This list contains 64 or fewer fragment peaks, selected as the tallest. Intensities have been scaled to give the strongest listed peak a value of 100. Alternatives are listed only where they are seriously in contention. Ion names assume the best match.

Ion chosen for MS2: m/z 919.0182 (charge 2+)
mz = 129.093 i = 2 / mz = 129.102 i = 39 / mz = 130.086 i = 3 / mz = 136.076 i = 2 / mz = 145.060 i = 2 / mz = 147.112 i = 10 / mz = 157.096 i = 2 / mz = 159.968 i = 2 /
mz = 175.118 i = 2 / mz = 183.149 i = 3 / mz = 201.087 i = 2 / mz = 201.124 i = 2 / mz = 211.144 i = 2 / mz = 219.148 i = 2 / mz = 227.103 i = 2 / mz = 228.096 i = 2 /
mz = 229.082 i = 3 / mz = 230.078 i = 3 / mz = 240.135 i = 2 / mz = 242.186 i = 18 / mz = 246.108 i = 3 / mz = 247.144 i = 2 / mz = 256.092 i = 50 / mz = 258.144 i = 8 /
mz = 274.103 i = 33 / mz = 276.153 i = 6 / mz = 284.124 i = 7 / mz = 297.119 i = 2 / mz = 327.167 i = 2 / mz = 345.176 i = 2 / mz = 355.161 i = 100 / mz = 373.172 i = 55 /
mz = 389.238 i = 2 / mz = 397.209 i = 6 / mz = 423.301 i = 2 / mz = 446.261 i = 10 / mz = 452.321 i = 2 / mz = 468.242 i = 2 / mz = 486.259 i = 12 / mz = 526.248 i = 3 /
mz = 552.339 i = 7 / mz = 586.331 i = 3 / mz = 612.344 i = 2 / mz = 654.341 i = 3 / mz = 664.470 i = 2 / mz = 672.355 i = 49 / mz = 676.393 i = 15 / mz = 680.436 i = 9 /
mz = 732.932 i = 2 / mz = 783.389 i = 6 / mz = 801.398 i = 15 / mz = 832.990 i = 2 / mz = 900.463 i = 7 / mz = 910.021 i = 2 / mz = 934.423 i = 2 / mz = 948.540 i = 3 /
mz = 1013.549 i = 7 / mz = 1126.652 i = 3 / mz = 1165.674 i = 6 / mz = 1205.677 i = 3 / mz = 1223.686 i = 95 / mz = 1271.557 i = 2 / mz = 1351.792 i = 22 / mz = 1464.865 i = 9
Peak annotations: 147.112 (y1); 276.153 (y2); 389.238 (y3); 446.261 (y4); 672.355 (y6); 801.398 (y7); 900.463 (y8); 1013.549 (y9); 1223.686 (y11); 612.344 (y11^2+); 1351.792 (y12); 676.393 (y12^2+); 1464.865 (y13); 732.932 (y13^2+); 832.990 (y15^2+); 274.103 (b2); 373.172 (b3); 486.259 (b4); 1165.674 (b10); 129.102 (y1-H2O); 130.086 (y1-NH3); 258.144 (y2-H2O); 654.341 (y6-H2O); 783.389 (y7-H2O); 1205.677 (y11-H2O); 256.092 (b2-H2O); 355.161 (b3-H2O); 468.242 (b4-H2O); 145.060 (a1); 246.108 (a2); 345.176 (a3); 910.021 (precursor-H2O^2+); 183.149 (internal PL-CO); 201.124 (internal TV); 211.144 (internal PL); 227.103 (internal EP); 242.186 (internal IK); 284.124 (internal PEG); 397.209 (internal PEGL); 452.321 (internal IKPL); 526.248 (internal PEGLE); 552.339 (internal PLLVE)
Rank 1: [+57.0215]-DTVIKPLLVEPEGLEK
Match confidence: 70%
Alternatives: D[+57.0215]TVIKPLLVEPEGLEK (prob. 15%)
Neutral mass: 1836.022 Da

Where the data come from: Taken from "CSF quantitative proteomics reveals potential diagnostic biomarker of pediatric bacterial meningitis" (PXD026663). The analysed material came from Homo sapiens. Conditions of this sample: material: cerebrospinal fluid. For digestion, trypsin was used. Spectra were acquired on Q Exactive. Fragment peaks have been charge-reduced to 1+ wherever their charge could be determined.